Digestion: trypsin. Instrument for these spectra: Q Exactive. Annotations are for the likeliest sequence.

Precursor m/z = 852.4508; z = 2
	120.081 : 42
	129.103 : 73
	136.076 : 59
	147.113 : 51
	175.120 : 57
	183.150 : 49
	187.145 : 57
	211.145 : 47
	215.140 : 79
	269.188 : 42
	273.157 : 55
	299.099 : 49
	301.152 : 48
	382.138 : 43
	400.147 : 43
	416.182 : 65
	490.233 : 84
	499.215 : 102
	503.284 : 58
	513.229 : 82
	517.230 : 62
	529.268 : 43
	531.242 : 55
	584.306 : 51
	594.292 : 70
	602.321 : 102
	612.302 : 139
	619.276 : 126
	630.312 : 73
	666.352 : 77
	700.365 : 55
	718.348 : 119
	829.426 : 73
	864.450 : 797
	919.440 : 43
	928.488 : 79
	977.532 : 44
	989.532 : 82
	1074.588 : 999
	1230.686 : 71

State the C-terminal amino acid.
It is lysine (K).

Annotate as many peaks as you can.
129.103 y_1-H2O, 136.076 imm. Y, 147.113 y_1, 183.150 int(PI-CO), 187.145 a_2, 211.145 int(PI), 215.140 b_2, 301.152 int(GSGV), 490.233 int(PTYQ), 503.284 y_4, 513.229 b_6-H2O, 531.242 b_6, 602.321 a_7, 612.302 b_7-H2O, 619.276 int(PTYQE), 630.312 b_7, 666.352 y_5, 700.365 int(PIPTYQ), 718.348 int(PTYQEV), 864.450 y_7, 977.532 y_8, 1074.588 y_9, 1230.686 y_11

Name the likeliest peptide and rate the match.
1. LTDGSGVPIPTYQEVK 0.99

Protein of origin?
Branched-chain-amino-acid aminotransferase-like protein 2 (At5g27410, Q9ASR4), residues 538 to 553; the same sequence is also encoded elsewhere (other genes: 3).

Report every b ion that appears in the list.
b2, b6 and b7.

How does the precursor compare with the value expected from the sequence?
Against the calculated m/z of 852.4462, the error is +5.4 ppm.